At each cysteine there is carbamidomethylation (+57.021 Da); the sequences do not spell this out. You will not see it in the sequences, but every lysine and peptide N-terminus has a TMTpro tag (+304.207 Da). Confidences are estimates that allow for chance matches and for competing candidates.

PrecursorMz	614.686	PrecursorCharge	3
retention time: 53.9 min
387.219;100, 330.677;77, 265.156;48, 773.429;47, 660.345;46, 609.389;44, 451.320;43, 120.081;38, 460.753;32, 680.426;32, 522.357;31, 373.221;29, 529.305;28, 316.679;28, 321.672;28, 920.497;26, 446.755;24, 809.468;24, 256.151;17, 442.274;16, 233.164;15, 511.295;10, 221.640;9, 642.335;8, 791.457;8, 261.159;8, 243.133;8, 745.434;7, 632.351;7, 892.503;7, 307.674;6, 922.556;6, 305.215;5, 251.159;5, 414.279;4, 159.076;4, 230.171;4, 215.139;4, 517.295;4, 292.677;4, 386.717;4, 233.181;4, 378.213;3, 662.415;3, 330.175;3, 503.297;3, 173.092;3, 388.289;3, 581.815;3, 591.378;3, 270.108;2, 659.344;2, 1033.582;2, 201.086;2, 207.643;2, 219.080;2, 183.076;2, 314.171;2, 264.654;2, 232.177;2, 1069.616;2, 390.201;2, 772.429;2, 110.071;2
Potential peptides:
#1 HSMLFIEASAK (0.99)
Modified residues: only the fixed ones; Elemental formula: C71[13C]14H138N16[15N]4O22S; Calculated mass: 1841.0366 Da; Bond coverage: 10 of 10; Source protein: Ras-related protein Rab-18 (RAB18, Q9NP72); Protein's organism: Homo sapiens; Stretches of unproven order: none
Fragment annotation: 110.071 is Imm-H; 120.081 is Imm-F; 159.076 is internal-AS; 173.092 is internal-EA-CO; 183.076 is internal-EA-H2O; 201.086 is internal-EA; 215.139 is internal-IE-CO; 219.080 is internal-SM; 221.640 is b1++; 233.164 is internal-LF-CO; 243.133 is internal-IE; 256.151 is b2-H2O++; 261.159 is internal-LF; 265.156 is b2++; 305.215 is cleaved tag; 314.171 is internal-IEA; 321.672 is b3-H2O++; 330.677 is b3++; 378.213 is b4-H2O++; 387.219 is b4++; 390.201 is internal-FIE; 414.279 is a1; 442.274 is b1; 451.320 is y1; 460.753 is b5++; 511.295 is b2-H2O; 517.295 is b6++; 522.357 is y2; 529.305 is b2; 581.815 is b7++; 591.378 is y3-H2O; 609.389 is y3; 632.351 is a3; 642.335 is b3-H2O; 660.345 is b3; 662.415 is y4-H2O; 680.426 is y4; 745.434 is a4; 773.429 is b4; 791.457 is y5-H2O; 809.468 is y5; 892.503 is a5; 920.497 is b5; 922.556 is y6; 1033.582 is b6; 1069.616 is y7

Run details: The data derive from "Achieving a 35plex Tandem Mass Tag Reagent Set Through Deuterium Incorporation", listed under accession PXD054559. organism=Homo sapiens. Recorded for this sample: material: cells. Protein digestion was performed with trypsin. Acquired with HCD fragmentation.